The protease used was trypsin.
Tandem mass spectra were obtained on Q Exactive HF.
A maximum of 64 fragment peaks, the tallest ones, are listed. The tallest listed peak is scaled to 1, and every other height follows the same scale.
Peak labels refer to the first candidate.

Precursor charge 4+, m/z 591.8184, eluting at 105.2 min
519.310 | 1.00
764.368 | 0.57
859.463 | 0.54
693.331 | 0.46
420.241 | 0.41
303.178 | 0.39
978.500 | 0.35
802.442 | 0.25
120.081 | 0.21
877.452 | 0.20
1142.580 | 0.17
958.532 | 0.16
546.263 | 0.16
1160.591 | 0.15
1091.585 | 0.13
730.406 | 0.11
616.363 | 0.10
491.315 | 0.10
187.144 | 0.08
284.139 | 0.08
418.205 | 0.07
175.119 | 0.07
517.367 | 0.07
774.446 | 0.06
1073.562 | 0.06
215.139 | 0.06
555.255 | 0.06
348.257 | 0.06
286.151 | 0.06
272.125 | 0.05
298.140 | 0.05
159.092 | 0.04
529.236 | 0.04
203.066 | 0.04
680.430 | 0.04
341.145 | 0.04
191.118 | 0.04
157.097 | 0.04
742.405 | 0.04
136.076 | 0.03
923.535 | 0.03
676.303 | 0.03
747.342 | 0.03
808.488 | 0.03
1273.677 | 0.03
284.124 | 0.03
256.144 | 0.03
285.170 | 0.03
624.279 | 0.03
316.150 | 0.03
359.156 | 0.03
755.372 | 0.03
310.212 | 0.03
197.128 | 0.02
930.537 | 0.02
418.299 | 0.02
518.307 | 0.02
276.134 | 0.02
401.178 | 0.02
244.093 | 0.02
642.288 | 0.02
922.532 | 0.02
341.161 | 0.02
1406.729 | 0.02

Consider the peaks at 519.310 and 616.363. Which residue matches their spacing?
Peak-to-peak difference 97.053; matches proline (P), residue mass 97.053.

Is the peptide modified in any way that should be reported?
Yes, specifically a TMTpro tag on the N-terminus.

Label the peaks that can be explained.
y1 +R at 175.119, y2 +Q at 303.178, y3 +D at 418.205, y4 +Q at 546.263, y5 +F at 693.331, y6 +A at 764.368, y7 +L at 877.452, y8 +T at 978.500, y9 +I at 1091.585, y12 +DSL at 1406.729, b1 +[TMTpro]-D at 420.241, b2 +V at 519.310, b3 +P at 616.363, b4 +W at 802.442, b5 +G at 859.463, b6 +V at 958.532, b7 +D at 1073.562, b8 +S at 1160.591, b9 +L at 1273.677, y2-NH3 at 286.151, y3-NH3 at 401.178, y4-NH3 at 529.236, y5-NH3 at 676.303, y6-NH3 at 747.342, b8-H2O at 1142.580, a2 at 491.315, a4 at 774.446, a6 at 930.537, int GV at 157.097, int IT-CO at 187.144, int VP at 197.128, int DS at 203.066, int IT at 215.139, int QD at 244.093, int PW-CO at 256.144, int GVD at 272.125, int FQ at 276.134, int PW at 284.139, int DSL-H2O at 298.140, int DSL at 316.150, int PWG at 341.161, int GVDS at 359.156, int PWGVD at 555.255, int PWGVDS at 642.288, immonium F at 120.081, immonium W at 159.092

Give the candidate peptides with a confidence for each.
[TMTpro]-DVPWGVDSLITLAFQDQR
Certainty: 99%
Other contenders: -

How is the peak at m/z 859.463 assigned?
The m/z 859.463 peak is b5, meaning the first 5 residues (DVPWG), charge 1+.

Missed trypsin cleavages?
There are none.

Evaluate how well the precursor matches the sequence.
Theory gives m/z 591.8184; the error is then 0.0 ppm.

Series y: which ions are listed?
y1, y2, y3, y4, y5, y6, y7, y8, y9 and y12.